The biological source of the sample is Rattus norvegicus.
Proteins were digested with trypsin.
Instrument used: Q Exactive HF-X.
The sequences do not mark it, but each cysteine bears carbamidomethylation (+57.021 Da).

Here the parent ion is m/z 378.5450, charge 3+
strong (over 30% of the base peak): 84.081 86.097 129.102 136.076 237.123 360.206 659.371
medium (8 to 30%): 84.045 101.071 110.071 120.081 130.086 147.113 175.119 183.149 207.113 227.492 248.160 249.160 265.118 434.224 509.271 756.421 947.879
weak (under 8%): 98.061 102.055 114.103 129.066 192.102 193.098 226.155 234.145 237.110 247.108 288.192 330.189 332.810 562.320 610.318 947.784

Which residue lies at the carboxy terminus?
Residue: lysine (K).

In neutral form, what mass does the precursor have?
1132.613 Da [(m/z − 1.00728) × 3].

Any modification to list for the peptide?
No, nothing to report.

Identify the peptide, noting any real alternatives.
TYIPPKGETK, 99%

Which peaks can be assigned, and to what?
{"imm(E-H2O)": 84.05, "imm(K-NH3)": 84.08, "imm(L/I)": 86.10, "imm(E)": 102.06, "y1-H2O": 129.10, "y1-NH3": 130.09, "imm(Y)": 136.08, "y1": 147.11, "internal PK": 226.16, "a2": 237.12, "b2-H2O": 247.11, "y2": 248.16, "b2": 265.12, "y6++": 330.19, "y4": 434.22, "internal PPKGE": 509.27, "y5": 562.32, "internal PPKGET": 610.32, "y6": 659.37, "y7": 756.42}

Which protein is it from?
High mobility group protein B1 (Hmgb1, P63159), residues 77 to 86; the same sequence is also encoded elsewhere (other genes: 10).